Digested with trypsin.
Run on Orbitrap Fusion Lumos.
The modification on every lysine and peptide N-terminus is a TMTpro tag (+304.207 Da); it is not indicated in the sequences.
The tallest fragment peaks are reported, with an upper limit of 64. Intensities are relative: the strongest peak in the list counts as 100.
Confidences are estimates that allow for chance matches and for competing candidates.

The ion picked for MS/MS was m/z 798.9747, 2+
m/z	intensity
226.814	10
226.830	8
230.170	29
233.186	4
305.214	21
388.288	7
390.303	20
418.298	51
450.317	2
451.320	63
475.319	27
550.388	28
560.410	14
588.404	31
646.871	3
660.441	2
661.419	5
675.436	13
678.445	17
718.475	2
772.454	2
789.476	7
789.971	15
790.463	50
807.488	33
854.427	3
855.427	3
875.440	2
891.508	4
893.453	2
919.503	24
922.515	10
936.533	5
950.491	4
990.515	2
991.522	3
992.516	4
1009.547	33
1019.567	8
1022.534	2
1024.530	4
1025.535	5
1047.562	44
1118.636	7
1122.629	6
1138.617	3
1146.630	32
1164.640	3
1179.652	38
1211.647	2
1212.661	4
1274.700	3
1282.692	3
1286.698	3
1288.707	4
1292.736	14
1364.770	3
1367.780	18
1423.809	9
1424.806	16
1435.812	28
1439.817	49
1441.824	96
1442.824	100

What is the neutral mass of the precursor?
1595.935 Da, where the mass equals 2 times (m/z − 1.00728).

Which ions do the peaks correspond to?
451.320 [y1] | 550.388 [y2] | 678.445 [y3] | 807.488 [y4] | 922.515 [y5] | 1009.547 [y6] | 1122.629 [y7] | 1179.652 [y8] | 418.298 [b1] | 475.319 [b2] | 588.404 [b3] | 675.436 [b4] | 790.463 [b5] | 919.503 [b6] | 1047.562 [b7] | 1146.630 [b8] | 661.419 [y3-NH3] | 789.476 [y4-H2O] | 992.516 [y6-NH3] | 772.454 [b5-H2O] | 390.303 [a1] | 560.410 [a3] | 891.508 [a6] | 1019.567 [a7] | 1118.636 [a8] | 789.971 [parent-H2O++] | 305.214 [cleaved tag]

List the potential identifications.
LGISDEQVK
Posterior probability: 99%
Next best: none

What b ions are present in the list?
b1, b2, b3, b4, b5, b6, b7 and b8.

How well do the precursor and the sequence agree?
Theory gives m/z 798.9763; the error is then -2.0 ppm.